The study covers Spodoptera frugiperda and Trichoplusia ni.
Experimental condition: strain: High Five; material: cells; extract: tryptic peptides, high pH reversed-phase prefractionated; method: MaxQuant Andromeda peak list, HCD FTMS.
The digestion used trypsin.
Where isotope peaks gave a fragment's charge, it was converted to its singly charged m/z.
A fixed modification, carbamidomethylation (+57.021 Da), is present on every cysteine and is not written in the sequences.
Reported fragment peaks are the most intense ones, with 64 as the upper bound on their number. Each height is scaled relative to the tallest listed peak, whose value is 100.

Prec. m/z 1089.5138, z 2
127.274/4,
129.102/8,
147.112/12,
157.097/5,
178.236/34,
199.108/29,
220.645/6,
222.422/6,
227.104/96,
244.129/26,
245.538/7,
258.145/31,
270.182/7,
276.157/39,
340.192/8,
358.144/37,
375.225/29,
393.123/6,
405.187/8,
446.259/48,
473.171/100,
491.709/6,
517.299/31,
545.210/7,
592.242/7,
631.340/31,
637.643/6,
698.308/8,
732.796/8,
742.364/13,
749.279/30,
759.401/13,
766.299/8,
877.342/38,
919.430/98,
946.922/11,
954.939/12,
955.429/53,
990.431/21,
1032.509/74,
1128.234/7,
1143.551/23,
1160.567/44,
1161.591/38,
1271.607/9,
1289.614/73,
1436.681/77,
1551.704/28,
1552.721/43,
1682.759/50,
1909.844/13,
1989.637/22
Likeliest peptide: VGLPEMDFEQLCQNAAVEK - secure
Modifications: only the fixed ones; Calculated monoisotopic mass: 2177.0133 Da; Protein match: long-chain-fatty-acid--CoA ligase (LOC113493061, A0A7E5VEC6); Organism: Trichoplusia ni; Precursor neutral mass: 2177.013 Da
Interpreted peaks: y1 at 147.112; y2 at 276.157; y3 at 375.225; y4 at 446.259; y5 at 517.299; y6 at 631.340; y7 at 759.401; y8 at 919.430; y9 at 1032.509; y10 at 1160.567; y11 at 1289.614; y12 at 1436.681; y13 at 1551.704; y14 at 1682.759; y16^2+ at 954.939; b2 at 157.097; b3 at 270.182; y2-H2O at 258.145; y7-NH3 at 742.364; y10-NH3 at 1143.551; y11-H2O at 1271.607; a2 at 129.102; internal-PE-CO at 199.108; internal-PE at 227.104; internal-PEM at 358.144; internal-PEMD at 473.171; internal-PEMDFE at 749.279